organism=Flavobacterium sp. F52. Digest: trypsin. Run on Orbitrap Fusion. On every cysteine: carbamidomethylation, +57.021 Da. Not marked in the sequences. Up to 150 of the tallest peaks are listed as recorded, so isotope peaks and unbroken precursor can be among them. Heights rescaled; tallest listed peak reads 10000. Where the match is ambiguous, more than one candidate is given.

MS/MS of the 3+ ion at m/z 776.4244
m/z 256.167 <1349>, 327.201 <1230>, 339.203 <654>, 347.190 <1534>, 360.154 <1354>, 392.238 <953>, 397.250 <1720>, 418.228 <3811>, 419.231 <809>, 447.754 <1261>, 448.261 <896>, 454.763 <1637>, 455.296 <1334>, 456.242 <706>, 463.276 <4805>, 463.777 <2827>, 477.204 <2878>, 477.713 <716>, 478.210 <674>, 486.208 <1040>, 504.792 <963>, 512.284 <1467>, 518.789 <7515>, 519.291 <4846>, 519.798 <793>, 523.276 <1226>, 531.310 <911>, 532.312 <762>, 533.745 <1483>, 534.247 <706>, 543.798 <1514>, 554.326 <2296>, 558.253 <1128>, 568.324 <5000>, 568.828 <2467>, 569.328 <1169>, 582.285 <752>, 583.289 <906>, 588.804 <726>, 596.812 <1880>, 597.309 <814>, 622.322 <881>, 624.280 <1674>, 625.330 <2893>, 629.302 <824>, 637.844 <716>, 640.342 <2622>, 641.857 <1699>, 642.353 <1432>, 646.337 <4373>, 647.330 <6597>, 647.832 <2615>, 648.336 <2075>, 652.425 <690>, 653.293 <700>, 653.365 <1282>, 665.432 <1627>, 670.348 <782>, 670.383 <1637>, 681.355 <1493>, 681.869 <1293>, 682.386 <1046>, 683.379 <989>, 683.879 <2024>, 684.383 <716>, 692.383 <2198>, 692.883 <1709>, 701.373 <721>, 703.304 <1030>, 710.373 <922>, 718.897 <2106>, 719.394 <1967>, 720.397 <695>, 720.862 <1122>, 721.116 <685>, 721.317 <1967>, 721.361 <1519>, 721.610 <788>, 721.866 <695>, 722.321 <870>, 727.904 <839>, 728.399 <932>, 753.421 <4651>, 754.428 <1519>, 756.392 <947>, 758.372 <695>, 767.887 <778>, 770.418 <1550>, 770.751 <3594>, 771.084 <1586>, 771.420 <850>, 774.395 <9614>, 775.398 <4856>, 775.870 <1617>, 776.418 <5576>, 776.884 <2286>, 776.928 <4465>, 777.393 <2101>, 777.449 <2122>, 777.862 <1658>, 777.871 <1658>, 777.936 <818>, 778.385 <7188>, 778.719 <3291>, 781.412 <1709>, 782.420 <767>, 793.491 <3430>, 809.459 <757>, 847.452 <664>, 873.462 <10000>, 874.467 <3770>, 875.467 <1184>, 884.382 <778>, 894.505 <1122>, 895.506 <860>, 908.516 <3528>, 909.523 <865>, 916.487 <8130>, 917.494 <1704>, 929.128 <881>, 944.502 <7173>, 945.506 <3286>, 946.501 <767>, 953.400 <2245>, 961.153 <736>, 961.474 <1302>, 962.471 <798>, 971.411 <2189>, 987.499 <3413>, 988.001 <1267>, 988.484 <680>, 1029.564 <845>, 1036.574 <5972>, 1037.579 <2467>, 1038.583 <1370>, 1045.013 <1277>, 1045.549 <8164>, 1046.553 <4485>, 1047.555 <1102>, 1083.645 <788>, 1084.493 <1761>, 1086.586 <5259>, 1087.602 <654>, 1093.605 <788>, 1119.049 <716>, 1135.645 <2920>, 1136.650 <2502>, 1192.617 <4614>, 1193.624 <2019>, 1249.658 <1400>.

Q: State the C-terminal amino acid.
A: K, that is, lysine.

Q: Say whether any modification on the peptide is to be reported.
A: No, none to report.

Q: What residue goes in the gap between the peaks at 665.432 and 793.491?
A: Here the gap is 128.059, a match for glutamine (Q) with its residue mass of 128.059.

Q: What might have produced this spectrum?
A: AALAKPIQDQVFTAVQDIAEAK
Reliability: 99%

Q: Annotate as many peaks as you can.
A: 873.46 is y_8; 774.40 is y_7; 1045.55 is y_10; 518.79 is b_10^2+; 944.50 is y_9; 1036.57 is b_10; 776.42 is prec^3+; 568.32 is b_11^2+; 775.40 is y_7 isotope; 519.29 is b_10^2+ isotope; 1192.62 is y_11; 1046.55 is y_10 isotope; 646.34 is y_6; 418.23 is y_4; 874.47 is y_8 isotope; 770.75 is prec-NH3^3+; 908.52 is b_9; 793.49 is b_8; 945.51 is y_9 isotope; 1135.65 is b_11; 1136.65 is b_11 isotope; 568.83 is b_11^2+ isotope; 1037.58 is b_10 isotope; 692.38 is b_13^2+; 718.90 is b_14-H2O^2+; 1193.62 is y_11 isotope; 719.39 is b_14-H2O^2+ isotope; 596.81 is y_11^2+; 397.25 is b_8^2+; 692.88 is b_13^2+ isotope; 641.86 is b_12^2+; 454.76 is b_9^2+; 665.43 is b_7; 771.08 is prec-NH3^3+ isotope; 770.42 is prec-H2O^3+; 347.19 is y_3; 681.36 is int PIQDQV; 642.35 is b_12^2+ isotope; 1038.58 is b_10 2nd isotope; 256.17 is b_3; 455.30 is b_5; 327.20 is b_4; 523.28 is y_10^2+; 875.47 is y_8 2nd isotope; 569.33 is b_11^2+ 2nd isotope; 1047.56 is y_10 2nd isotope; 683.38 is b_13-H2O^2+; 756.39 is y_7-H2O; 710.37 is y_13^2+; 531.31 is y_5; 909.52 is b_9 isotope; 771.42 is prec-NH3^3+ 2nd isotope; 727.90 is b_14^2+; 597.31 is y_11^2+ isotope; 419.23 is y_4 isotope; 519.80 is b_10^2+ 2nd isotope; 767.89 is y_14^2+; 946.50 is y_9 2nd isotope; 582.29 is int PIQDQ; 701.37 is y_13-H2O^2+; 456.24 is int VQDI; 339.20 is int PIQ

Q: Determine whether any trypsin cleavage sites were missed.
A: The peptide contains none.